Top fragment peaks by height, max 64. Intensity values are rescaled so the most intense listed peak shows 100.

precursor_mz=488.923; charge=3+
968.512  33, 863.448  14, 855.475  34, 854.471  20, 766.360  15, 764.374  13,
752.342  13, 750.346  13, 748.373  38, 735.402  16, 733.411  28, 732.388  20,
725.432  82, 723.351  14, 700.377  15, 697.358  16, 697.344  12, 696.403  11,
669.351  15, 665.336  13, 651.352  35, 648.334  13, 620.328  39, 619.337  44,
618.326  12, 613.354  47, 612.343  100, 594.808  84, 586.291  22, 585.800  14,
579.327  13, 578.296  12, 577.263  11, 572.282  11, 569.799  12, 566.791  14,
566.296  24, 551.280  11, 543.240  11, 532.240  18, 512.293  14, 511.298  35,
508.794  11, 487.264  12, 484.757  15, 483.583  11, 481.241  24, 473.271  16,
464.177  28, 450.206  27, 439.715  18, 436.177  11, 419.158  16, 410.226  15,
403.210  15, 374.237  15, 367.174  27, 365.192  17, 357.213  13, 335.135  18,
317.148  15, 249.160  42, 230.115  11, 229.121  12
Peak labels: 374.237 is y3+ +QVK, 511.298 is y4+ +H, 612.343 is y5+ +T, 725.432 is y6+ +I, 854.471 is y7+ +E, 968.512 is y8+ +N, 484.757 is y8++, 566.296 is y9++ +Y, 594.808 is y10++ +G, 651.352 is y11++ +L, 357.213 is y3-NH3+, 585.800 is y10-H2O++, 586.291 is y10-NH3++, 249.160 is a2+, 335.135 is int. GYN, 365.192 is int. HQV, 367.174 is int. THQ, 464.177 is int. GYNE, 481.241 is int. EITH
Leading candidate: YLGYNEITHQVK (prob. 0.99)
Mods: none; Elemental formula: C67H101N17O20; Monoisotopic mass: 1463.7409 Da; Intensity explained: 46%; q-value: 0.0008

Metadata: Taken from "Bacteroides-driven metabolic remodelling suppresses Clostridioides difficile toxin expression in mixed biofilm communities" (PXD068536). This sample is of Phocaeicola dorei CL02T00C15 origin. Sample details: strain: CL02T00C15; medium: SAB+ broth. Cleavage enzyme: trypsin. The peptides were measured on timsTOF Pro.